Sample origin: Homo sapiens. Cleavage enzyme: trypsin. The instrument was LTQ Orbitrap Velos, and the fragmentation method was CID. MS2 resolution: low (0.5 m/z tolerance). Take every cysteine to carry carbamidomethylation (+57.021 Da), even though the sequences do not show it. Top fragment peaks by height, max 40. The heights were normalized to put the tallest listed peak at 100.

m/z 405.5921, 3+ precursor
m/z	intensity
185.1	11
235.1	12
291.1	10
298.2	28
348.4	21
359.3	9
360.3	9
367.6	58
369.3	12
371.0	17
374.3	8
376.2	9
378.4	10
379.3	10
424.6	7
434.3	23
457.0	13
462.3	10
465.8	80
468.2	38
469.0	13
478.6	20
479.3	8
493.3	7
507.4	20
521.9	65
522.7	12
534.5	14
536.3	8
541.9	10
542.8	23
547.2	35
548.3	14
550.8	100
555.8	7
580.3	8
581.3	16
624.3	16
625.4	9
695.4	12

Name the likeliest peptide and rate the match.
#1 NGIK[Label:13C(6)15N(2)]VNFK[Label:13C(6)15N(2)]IR[Label:13C(6)15N(4)] (0.99)

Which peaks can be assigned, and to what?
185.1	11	y1+
235.1	12	unknown
291.1	10	unknown
298.2	28	y2+
348.4	21	unknown
359.3	9	unknown
360.3	9	unknown
367.6	58	y9+++
369.3	12	unknown
371.0	17	unknown
374.3	8	unknown
376.2	9	unknown
378.4	10	unknown
379.3	10	unknown
424.6	7	unknown
434.3	23	y3+
457.0	13	unknown
462.3	10	unknown
465.8	80	y7++
468.2	38	unknown
469.0	13	unknown
478.6	20	unknown
479.3	8	unknown
493.3	7	unknown
507.4	20	unknown
521.9	65	unknown
522.7	12	unknown
534.5	14	unknown
536.3	8	unknown
541.9	10	unknown
542.8	23	unknown
547.2	35	unknown
548.3	14	unknown
550.8	100	y9++
555.8	7	unknown
580.3	8	unknown
581.3	16	y4+
624.3	16	unknown
625.4	9	unknown
695.4	12	y5+

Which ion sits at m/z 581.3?
Peak m/z 581.3 -> y4+: the last 4 residues (FKIR), charge 1+.